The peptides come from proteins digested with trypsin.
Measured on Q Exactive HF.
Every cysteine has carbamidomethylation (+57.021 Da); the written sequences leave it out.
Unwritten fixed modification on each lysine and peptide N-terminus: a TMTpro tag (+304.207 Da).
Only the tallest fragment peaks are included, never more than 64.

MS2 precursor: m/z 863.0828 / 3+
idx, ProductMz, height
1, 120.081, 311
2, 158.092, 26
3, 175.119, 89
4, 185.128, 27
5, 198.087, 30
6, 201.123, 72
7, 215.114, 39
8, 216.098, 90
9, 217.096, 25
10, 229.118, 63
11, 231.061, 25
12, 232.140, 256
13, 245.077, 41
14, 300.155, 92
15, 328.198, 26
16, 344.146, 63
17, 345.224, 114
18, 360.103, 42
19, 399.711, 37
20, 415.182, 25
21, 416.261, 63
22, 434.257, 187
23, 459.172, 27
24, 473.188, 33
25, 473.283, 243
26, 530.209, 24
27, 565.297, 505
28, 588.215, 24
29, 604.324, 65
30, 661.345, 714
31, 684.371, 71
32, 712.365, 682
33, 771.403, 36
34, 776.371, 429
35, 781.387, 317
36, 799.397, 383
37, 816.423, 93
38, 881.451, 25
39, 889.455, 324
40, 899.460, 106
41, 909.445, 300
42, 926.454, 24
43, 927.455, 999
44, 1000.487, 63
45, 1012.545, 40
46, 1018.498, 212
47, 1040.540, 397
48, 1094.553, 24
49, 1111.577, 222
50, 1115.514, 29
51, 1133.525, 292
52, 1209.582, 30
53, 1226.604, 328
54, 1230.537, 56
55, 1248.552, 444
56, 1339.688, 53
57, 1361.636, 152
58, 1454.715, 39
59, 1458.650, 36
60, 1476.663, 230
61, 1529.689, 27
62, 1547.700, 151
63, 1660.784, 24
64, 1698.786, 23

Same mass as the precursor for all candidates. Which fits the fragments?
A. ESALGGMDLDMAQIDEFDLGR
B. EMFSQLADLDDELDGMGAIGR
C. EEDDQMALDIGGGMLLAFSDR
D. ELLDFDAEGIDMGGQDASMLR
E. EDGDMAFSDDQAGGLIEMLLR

B

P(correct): 99%
Fragment ions:
  175.119 y1
  232.140 y2
  345.224 y3
  416.261 y4
  473.283 y5
  604.324 y6
  661.345 y7
  776.371 y8
  889.455 y9
  1018.498 y10
  1133.525 y11
  1248.552 y12
  1361.636 y13
  1476.663 y14
  1547.700 y15
  1660.784 y16
  434.257 b1
  565.297 b2
  712.365 b3
  799.397 b4
  927.455 b5
  1040.540 b6
  1111.577 b7
  1226.604 b8
  1339.688 b9
  1454.715 b10
  1698.786 b12
  158.092 y1-NH3
  215.114 y2-NH3
  328.198 y3-NH3
  1000.487 y10-H2O
  1115.514 y11-H2O
  1230.537 y12-H2O
  1458.650 y14-H2O
  1529.689 y15-H2O
  781.387 b4-H2O
  909.445 b5-H2O
  1094.553 b7-NH3
  1209.582 b8-NH3
  684.371 a3
  771.403 a4
  899.460 a5
  1012.545 a6
  185.128 int LA
  198.087 int SQ-H2O
  201.123 int DL-CO
  216.098 int SQ
  229.118 int DL
  231.061 int DD
  245.077 int DE
  300.155 int LAD
  344.146 int DLD
  360.103 int DDE
  415.182 int ADLD
  459.172 int DLDD
  473.188 int LDDE
  120.081 imm. F